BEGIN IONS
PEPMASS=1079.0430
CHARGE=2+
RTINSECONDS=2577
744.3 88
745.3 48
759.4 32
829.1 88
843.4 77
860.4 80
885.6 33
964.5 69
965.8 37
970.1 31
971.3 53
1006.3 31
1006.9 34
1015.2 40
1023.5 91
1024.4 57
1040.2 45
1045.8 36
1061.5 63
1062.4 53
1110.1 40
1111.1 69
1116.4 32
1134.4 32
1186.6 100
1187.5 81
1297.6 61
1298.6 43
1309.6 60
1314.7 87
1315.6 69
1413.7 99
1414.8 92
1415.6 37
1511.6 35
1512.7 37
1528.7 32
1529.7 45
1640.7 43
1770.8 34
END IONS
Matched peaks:
759.4 y6
860.4 y7
1023.5 y8
1186.6 y9
1314.7 y10
1413.7 y11
1528.7 y12
829.1 y13^2+
744.3 b7
843.4 b8
1134.4 b10
1297.6 b11
1511.6 b13
1640.7 b14
745.3 b7 M+1
1024.4 y8 M+1
1187.5 y9 M+1
1298.6 b11 M+1
1315.6 y10 M+1
1414.8 y11 M+1
1512.7 b13 M+1
Sequences that fit:
  [+42.0106]-AGQSDKDVKYYTLEEIQK	0.99
Formula: C95H149N23O34
Theoretical neutral mass: 2156.0637 Da
Precursor mass error: +3.6 ppm
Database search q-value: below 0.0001
Source protein: Cytochrome b5 (Cyb5a, P56395)
Position in protein: 2-19
Organism: Mus musculus
Measured neutral mass: 2156.071 Da

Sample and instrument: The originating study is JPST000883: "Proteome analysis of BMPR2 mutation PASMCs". The biological source of the sample is Mus musculus. Digested with trypsin. Data acquired on Orbitrap Fusion ETD. Fragment masses are of low resolution, good to about 0.5 m/z.